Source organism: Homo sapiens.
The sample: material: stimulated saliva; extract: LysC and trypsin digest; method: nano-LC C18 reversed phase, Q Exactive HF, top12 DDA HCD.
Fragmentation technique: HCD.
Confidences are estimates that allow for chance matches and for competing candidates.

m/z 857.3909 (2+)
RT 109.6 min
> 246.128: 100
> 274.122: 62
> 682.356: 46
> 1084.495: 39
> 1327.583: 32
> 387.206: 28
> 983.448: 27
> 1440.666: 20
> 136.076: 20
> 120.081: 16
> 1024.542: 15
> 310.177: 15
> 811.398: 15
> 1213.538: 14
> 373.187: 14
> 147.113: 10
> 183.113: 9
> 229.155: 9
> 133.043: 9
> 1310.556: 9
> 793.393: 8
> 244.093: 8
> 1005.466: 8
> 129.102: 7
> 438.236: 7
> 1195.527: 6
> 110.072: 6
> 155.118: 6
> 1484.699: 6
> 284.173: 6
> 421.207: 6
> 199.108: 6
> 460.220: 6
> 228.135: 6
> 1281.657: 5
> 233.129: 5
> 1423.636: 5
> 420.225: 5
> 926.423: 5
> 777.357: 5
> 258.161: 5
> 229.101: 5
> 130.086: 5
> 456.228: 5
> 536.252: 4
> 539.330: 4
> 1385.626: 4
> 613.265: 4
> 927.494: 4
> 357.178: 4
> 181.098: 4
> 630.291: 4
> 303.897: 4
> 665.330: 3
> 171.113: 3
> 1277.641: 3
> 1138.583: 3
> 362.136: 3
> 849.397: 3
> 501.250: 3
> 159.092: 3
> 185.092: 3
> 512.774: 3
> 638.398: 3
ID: C(+57.02)LLNETGDEPFQYK, 90%
Modified residues: carbamidomethylation on C1; Molecular formula: C75H112N18O26S; Organism: Homo sapiens; Precursor neutral mass: 1712.767 Da; Residues whose order the peaks leave open: C1-L2, P10-F11
Peak assignments: immonium F = 120.081 | y1-18 = 129.102 | y1-17 = 130.086 | a1 = 133.043 | immonium Y = 136.076 | y1 = 147.113 | internal LN = 228.135 | internal NE = 244.093 | a2 = 246.128 | b2 = 274.122 | y2 = 310.177 | internal LNE = 357.178 | internal PFQ = 373.187 | b3 = 387.206 | y3-18 = 420.225 | y3-17 = 421.207 | y3 = 438.236 | b4 = 501.250 | internal PFQY = 536.252 | b5-17 = 613.265 | b5 = 630.291 | y5-17 = 665.330 | y5 = 682.356 | y6-18 = 793.393 | y6 = 811.398 | y7 = 926.423 | y8 = 983.448 | y9 = 1084.495 | y10-18 = 1195.527 | y10 = 1213.538 | y11-17 = 1310.556 | y11 = 1327.583 | y12-17 = 1423.636 | y12 = 1440.666